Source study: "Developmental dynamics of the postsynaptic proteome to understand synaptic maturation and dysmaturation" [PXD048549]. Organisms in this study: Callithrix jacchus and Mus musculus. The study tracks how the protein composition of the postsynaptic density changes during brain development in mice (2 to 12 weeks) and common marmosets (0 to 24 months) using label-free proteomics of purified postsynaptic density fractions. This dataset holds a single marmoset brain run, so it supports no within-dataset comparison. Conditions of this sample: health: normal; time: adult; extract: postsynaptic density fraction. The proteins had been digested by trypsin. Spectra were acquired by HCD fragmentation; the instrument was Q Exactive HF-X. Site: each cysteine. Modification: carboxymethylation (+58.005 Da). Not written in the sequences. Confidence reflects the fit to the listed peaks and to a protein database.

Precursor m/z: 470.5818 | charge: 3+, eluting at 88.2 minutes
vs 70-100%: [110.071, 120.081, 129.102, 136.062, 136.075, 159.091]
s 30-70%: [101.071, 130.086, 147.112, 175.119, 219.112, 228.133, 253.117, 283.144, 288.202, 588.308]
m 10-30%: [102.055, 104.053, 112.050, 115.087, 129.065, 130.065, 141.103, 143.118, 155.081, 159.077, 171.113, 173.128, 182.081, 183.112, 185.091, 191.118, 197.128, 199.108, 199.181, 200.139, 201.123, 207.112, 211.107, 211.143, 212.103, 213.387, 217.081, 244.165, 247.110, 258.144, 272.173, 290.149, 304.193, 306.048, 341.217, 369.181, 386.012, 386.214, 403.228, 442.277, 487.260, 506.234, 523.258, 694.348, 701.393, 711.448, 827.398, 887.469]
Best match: KADAHWITTPNR
Assignment confidence: firm, 99%
Could also be: -
Calculated monoisotopic mass: 1408.7211 Da; Cleavages seen: 7 of 11; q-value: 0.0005; Precursor neutral mass: 1408.724 Da; Residues the ladder does not order: K1-A2, D3-H5, P10-N11
Peaks accounted for: 110.071 immonium H, 159.091 immonium W, 175.119 y(1), 183.112 b(2)-NH3, 185.091 b(4)-NH3++, 200.139 b(2), 386.214 y(3), 487.260 y(4), 506.234 b(5)-NH3, 523.258 b(5), 588.308 y(5), 701.393 y(6), 887.469 y(7)